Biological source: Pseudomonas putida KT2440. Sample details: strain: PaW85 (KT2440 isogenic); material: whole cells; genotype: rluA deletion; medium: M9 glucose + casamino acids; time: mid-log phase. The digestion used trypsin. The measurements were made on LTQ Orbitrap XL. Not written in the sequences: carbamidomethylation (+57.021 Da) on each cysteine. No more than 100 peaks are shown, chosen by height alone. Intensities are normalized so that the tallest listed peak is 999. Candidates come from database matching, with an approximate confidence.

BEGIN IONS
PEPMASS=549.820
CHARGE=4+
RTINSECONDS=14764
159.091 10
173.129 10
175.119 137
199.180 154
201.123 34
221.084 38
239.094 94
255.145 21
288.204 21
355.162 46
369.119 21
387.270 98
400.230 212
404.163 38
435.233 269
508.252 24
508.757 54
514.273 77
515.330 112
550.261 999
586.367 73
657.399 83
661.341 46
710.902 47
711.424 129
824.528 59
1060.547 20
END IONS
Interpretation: VDKAAILLLSLGETDAAQVLR, probability 0.90
Modified residues: none | Formula: C97H170N26O31 | Intensity explained: 20% | Bond coverage: 7 of 20 | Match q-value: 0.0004 | Taxon: Pseudomonas putida | Measured neutral mass: 2195.251 Da
Ion assignments:
- 175.119: y1+
- 288.204: y2+
- 387.270: y3+
- 515.330: y4+
- 586.367: y5+
- 657.399: y6+
- 824.528: b8+